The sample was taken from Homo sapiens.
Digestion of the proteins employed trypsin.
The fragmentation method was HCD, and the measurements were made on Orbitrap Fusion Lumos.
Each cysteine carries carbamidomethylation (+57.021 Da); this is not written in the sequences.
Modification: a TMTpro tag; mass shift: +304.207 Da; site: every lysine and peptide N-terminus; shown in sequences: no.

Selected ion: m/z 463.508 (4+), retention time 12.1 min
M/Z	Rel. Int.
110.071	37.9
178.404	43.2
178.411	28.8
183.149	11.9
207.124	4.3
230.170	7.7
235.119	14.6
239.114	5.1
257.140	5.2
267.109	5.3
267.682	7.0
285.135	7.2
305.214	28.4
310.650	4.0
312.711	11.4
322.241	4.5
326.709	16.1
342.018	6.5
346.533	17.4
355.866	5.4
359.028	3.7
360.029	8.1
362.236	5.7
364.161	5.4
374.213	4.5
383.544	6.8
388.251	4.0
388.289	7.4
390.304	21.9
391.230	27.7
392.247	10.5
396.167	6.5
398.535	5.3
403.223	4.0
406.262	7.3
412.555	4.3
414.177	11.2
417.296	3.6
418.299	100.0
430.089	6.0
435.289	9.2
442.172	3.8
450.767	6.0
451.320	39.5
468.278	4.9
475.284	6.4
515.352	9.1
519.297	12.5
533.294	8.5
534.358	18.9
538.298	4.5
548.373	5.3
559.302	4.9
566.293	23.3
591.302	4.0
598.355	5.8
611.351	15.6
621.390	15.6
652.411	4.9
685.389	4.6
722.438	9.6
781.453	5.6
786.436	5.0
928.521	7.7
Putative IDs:
#1 IPHEFHTSM(ox)K (confidence 99%)
Elemental formula: C71[13C]14H133N17[15N]4O22S
Intensity explained: 52%
Cleavages seen: 9 of 9
Taxon: Homo sapiens
Neutral mass: 1850.003 Da
Order not fixed by the main ion series: none
Assigned peaks: 451.320 y1, 598.355 y2, 685.389 y3, 786.436 y4, 418.299 b1, 515.352 b2, 652.411 b3, 326.709 b3²⁺, 781.453 b4, 391.230 b4²⁺, 928.521 b5, 533.294 b6²⁺, 355.866 b6³⁺, 534.358 y2-CH4SO, 621.390 y3-CH4SO, 722.438 y4-CH4SO, 591.302 y7-H2O²⁺, 390.304 a1, 364.161 internal PHE, 396.167 internal HEF-H2O, 414.177 internal HEF, 110.071 imm(H), 305.214 whole tag